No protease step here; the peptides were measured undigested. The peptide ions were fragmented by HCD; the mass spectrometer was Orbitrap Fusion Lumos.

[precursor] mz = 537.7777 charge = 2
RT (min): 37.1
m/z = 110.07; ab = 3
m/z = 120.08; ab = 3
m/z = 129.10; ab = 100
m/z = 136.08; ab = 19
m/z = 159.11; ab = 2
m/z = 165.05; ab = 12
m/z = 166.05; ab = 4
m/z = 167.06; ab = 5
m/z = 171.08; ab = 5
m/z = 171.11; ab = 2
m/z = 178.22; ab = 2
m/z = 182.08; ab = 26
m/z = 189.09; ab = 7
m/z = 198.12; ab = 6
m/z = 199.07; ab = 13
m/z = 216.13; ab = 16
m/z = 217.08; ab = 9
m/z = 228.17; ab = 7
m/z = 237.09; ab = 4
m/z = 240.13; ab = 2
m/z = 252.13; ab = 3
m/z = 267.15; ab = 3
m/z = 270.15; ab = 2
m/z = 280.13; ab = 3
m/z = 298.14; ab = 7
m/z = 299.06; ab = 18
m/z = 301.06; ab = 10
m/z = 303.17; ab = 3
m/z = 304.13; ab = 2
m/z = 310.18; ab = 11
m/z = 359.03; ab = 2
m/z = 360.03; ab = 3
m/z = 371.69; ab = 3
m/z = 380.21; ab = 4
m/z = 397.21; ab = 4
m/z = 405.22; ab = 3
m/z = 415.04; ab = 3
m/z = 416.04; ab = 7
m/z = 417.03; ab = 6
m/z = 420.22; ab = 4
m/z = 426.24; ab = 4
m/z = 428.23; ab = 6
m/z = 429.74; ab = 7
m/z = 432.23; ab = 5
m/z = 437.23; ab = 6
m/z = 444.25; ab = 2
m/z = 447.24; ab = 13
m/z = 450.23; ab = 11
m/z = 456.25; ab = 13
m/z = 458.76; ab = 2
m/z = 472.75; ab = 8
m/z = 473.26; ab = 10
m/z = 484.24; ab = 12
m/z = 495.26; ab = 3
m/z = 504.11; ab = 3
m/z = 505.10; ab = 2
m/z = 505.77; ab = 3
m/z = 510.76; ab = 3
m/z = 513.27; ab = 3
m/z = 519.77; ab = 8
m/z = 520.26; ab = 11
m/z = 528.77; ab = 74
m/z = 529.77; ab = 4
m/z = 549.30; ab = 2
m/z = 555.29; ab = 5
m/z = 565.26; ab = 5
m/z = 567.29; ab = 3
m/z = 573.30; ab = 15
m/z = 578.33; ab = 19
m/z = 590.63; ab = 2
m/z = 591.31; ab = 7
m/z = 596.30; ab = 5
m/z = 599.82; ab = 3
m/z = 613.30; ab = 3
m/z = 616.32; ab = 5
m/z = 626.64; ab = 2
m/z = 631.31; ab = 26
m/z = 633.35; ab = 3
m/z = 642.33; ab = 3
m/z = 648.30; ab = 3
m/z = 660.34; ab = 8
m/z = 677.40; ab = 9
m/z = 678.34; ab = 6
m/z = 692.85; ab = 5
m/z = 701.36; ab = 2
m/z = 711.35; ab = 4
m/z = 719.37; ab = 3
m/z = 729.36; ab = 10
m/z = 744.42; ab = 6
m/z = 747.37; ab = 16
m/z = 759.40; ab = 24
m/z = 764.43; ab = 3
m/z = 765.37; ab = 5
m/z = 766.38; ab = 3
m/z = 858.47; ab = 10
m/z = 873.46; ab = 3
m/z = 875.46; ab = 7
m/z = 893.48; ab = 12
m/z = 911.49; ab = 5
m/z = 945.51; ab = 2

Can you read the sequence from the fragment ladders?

The neutral mass is 1073.541 Da for the 2+ precursor at m/z 537.7777.

Start at 19.018 (water plus a proton) and follow the y series from the C-terminus:
y1 182.08: +163.06 = Y
y2 310.18: +128.10 = K
y3 397.21: +87.03 = S
y4 484.24: +87.03 = S
y5 631.31: +147.07 = F
y6 759.40: +128.09 = K
y7 858.47: +99.07 = V
y8 945.51: +87.04 = S
Last y -> MH+ (whole peptide): 129.04 = E

For the b series, read from the N-terminus and start from a proton (1.007):
b2 217.08: +216.07 = perhaps D + T, or E + S (order unknown)
b4 444.25: +227.17 = perhaps K + V (order unknown)
b5 591.31: +147.06 = F
b6 678.34: +87.03 = S
b8 893.48: +215.14 = perhaps K + S (order unknown)
The gap from the last b ion to the whole peptide (MH+, less water) is 163.06, which corresponds to Y

The peptide matched here is ESVKFSSKY; its mass is calculated as 1073.539 Da.

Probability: 99%
Matched peaks: 120.08: imm(F), 136.08: imm(Y), 182.08: y1, 189.09: a2, 198.12: internal SK-H2O, 199.07: b2-H2O, 216.13: internal SK, 217.08: b2, 228.17: internal VK, 298.14: b3-H2O, 303.17: internal SSK, 310.18: y2, 371.69: y6-NH3²⁺, 380.21: y6²⁺, 397.21: y3, 426.24: b4-H2O, 429.74: y7²⁺, 444.25: b4, 447.24: b8²⁺, 450.23: internal KFSS, 473.26: y8²⁺, 484.24: y4, 528.77: prec-H2O²⁺, 573.30: b5-H2O, 591.31: b5, 613.30: y5-H2O, 631.31: y5, 660.34: b6-H2O, 678.34: b6, 747.37: b7-H2O, 759.40: y6, 858.47: y7, 875.46: b8-H2O, 893.48: b8, 945.51: y8